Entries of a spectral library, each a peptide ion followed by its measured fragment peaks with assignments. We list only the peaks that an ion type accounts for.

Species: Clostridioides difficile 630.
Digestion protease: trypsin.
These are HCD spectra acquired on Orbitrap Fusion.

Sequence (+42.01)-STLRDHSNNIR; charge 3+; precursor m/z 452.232
175.120	79 <y1>
203.104	33 <a2>
288.205	38 <y2>
385.221	35 <y3-NH3>
499.265	27 <y4-NH3>
516.289	63 <y4>
554.290	32 <y9-NH3++>
562.804	81 <y9++>
603.322	100 <y5>
613.328	66 <y10++>
615.308	55 <b5>
P(correct): 99%